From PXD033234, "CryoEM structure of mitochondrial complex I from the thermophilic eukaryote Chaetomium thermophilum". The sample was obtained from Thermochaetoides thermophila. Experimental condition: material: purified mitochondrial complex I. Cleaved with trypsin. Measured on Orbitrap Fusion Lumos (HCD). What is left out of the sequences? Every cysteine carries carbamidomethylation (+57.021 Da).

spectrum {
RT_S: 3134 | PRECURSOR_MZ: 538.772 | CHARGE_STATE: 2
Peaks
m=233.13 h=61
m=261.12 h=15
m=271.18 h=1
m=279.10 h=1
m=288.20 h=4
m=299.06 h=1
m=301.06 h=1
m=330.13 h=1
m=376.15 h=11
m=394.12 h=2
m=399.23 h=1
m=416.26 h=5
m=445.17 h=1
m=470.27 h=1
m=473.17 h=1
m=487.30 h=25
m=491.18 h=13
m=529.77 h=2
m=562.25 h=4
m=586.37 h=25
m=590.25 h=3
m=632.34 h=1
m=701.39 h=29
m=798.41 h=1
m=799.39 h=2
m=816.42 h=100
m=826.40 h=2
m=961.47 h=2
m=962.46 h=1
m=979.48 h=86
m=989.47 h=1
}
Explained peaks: 288.20: y2 +LR, 416.26: y3 +Q, 487.30: y4 +A, 586.37: y5 +V, 701.39: y6 +D, 816.42: y7 +D, 979.48: y8 +Y, 261.12: b2 +PY, 376.15: b3 +D, 491.18: b4 +D, 590.25: b5 +V, 271.18: y2-NH3, 399.23: y3-NH3, 470.27: y4-NH3, 798.41: y7-H2O, 799.39: y7-NH3, 961.47: y8-H2O, 962.46: y8-NH3, 473.17: b4-H2O, 233.13: a2, 562.25: a5, 529.77: p-H2O^2, 279.10: int YD, 330.13: int DDV, 394.12: int YDD
Best hit: PYDDVAQLR, secure
Formula: C47H73N13O16 | Matched intensity: 98% | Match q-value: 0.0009 | Species: Chaetomium thermophilum | Observed mass: 1075.529 Da | Cleavage: one end was not made by the enzyme | Order taken from the database: L8-R9